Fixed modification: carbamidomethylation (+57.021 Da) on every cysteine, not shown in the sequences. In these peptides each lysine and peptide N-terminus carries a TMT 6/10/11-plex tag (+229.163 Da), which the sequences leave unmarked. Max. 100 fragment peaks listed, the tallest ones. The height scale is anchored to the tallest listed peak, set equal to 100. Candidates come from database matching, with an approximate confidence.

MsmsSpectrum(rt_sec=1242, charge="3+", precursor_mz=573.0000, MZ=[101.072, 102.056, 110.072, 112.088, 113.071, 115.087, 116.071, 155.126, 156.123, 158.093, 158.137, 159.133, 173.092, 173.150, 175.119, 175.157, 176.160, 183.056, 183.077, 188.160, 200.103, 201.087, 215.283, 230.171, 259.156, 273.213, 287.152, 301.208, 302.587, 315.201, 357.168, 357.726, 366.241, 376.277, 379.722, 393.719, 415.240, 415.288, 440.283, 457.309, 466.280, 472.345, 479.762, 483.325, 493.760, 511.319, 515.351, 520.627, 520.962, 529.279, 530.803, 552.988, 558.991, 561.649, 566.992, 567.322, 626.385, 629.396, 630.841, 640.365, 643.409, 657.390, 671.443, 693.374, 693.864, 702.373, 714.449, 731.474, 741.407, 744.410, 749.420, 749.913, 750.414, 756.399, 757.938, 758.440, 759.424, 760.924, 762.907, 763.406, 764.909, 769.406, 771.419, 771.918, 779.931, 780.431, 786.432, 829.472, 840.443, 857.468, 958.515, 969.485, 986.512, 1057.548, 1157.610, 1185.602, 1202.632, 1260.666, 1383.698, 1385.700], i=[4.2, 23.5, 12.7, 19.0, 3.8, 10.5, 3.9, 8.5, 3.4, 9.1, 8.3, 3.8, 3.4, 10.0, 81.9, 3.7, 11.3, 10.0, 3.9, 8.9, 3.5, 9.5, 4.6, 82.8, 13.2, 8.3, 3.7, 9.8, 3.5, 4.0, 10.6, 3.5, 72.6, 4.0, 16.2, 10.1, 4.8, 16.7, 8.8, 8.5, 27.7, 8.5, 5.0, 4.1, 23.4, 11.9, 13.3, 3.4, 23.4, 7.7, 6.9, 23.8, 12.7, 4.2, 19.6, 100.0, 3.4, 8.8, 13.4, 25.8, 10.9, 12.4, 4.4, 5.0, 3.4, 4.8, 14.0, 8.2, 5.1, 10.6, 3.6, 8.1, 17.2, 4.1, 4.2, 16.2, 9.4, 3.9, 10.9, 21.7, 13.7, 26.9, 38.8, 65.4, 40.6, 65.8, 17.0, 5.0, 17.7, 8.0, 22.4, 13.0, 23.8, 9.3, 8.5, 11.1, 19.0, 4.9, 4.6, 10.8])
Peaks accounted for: 175.12 -> y1+ | 731.47 -> y4+ | 366.24 -> y4++ | 466.28 -> y6++ | 530.80 -> y7++ | 1260.67 -> y9+ | 630.84 -> y9++ | 301.21 -> b1+ | 457.31 -> b2+ | 657.39 -> b4+ | 786.43 -> b5+ | 393.72 -> b5++ | 857.47 -> b6+ | 986.51 -> b7+ | 493.76 -> b7++ | 1057.55 -> b8+ | 529.28 -> b8++ | 1185.60 -> b9+ | 158.09 -> y1-NH3+ | 515.35 -> y2-NH3+ | 643.41 -> y3-NH3+ | 714.45 -> y4-NH3+ | 357.73 -> y4-NH3++ | 440.28 -> b2-NH3+ | 511.32 -> b3-NH3+ | 640.37 -> b4-NH3+ | 769.41 -> b5-NH3+ | 840.44 -> b6-NH3+ | 969.49 -> b7-NH3+ | 273.21 -> a1+ | 629.40 -> a4+ | 758.44 -> a5+ | 829.47 -> a6+ | 958.52 -> a7+ | 1157.61 -> a9+ | 566.99 -> p-H2O+++ | 567.32 -> p-NH3+++ | 173.09 -> internal AE-CO | 183.08 -> internal AE-H2O | 200.10 -> internal AQ | 201.09 -> internal AE | 101.07 -> imm(Q) | 102.06 -> imm(E) | 112.09 -> imm(R-NH3) | 230.17 -> intact tag
Best candidate: ARAEEAEAQKR (prob. 0.99)
Theoretical neutral mass: 1715.9684 Da; Mass error: +5.7 ppm; Share of listed intensity explained: 57%; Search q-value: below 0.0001; Protein's organism: Mus musculus; Measured neutral mass: 1715.978 Da

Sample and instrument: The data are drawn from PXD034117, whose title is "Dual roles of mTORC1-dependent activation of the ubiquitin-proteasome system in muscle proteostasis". Organism(s): Mus musculus. The protease here was trypsin. Run on Q Exactive HF.